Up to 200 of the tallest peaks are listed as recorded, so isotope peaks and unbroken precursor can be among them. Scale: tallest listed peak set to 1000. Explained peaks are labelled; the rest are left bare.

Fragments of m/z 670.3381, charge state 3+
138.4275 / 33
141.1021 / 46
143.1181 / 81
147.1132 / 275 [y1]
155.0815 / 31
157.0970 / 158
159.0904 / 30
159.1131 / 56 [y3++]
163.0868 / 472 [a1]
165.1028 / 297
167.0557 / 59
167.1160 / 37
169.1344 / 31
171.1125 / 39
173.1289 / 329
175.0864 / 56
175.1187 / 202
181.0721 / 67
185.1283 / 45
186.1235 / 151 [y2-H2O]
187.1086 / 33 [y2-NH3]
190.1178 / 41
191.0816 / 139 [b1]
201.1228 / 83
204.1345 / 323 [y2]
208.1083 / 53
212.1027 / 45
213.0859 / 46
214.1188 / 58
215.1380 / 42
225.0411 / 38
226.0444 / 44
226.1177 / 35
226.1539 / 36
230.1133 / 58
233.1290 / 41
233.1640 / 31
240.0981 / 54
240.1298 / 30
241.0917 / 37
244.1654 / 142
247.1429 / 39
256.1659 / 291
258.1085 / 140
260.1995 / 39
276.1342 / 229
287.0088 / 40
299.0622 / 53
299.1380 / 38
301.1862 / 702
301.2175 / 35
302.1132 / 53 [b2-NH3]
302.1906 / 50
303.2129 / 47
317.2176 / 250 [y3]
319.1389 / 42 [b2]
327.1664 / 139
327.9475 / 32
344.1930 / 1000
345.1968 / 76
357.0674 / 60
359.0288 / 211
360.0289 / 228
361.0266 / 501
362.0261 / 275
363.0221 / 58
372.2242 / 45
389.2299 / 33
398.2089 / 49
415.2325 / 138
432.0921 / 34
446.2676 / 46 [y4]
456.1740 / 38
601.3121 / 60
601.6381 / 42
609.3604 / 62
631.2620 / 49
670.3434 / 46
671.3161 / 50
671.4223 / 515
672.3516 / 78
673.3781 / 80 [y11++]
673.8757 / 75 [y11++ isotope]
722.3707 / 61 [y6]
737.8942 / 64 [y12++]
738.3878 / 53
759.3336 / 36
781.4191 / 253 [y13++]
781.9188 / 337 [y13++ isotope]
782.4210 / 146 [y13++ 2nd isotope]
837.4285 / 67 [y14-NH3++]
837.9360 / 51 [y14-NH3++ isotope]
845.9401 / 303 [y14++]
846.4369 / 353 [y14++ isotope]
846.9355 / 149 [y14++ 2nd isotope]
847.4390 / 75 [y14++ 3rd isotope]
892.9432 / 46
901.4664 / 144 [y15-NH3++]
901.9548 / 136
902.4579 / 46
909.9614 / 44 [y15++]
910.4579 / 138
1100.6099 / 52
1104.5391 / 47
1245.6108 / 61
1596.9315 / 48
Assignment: [Carbamyl]-FQESEERPKLFEELGK
Conf.: firm, 99%
PTMs: carbamylation on the N-terminus
Share of listed intensity explained: 32%
From protein: Heat shock 70 kDa protein 4 (HSPA4, P34932)
Protein positions: 689-704
Taxon: Homo sapiens
Measured neutral mass: 2007.992 Da
Order not fixed by the main ion series: E6-L10, F11-E12

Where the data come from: The sample is from Homo sapiens. Recorded for this sample: material: lung tissue; clinical group: lung squamous cell carcinoma tumor; method: label-free LC-MS/MS, Q Exactive, basic reversed-phase fractionation; fraction: bRPLC fraction 02. enzyme=trypsin. Fragmentation was carried out by HCD.